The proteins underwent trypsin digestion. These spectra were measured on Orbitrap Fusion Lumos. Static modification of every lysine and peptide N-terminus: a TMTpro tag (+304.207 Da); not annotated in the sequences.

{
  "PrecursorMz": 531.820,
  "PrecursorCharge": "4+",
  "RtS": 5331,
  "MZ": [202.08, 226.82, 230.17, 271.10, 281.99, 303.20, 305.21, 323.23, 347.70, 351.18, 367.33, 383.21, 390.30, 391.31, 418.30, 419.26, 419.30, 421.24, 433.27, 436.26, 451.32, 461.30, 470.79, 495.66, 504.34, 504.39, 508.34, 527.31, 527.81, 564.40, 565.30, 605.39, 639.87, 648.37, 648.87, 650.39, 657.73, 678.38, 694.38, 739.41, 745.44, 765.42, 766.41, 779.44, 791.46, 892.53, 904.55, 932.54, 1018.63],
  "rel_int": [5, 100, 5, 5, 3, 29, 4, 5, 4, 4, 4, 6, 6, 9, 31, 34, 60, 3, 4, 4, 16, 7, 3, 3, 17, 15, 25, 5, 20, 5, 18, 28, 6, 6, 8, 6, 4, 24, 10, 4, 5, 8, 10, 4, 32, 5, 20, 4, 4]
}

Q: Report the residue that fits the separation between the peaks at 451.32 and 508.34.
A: Gap: 57.02 | Match: glycine (G) | Residue mass: 57.02

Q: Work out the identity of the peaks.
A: {"y1 +K": 451.32, "y2 +G": 508.34, "y3 +P": 605.39, "y3^2": 303.20, "b1 +M": 436.26, "b2 +E": 565.30, "b3 +L": 678.38, "b4 +L": 791.46, "b5 +L": 904.55, "a3": 650.39, "precursor-H2O^4": 527.31, "tag ion": 305.21}

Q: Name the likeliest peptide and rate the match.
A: MELLLLSNSTLPGK (near certain, 99%)

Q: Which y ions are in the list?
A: y1, y2 and y3.

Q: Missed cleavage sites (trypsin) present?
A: No.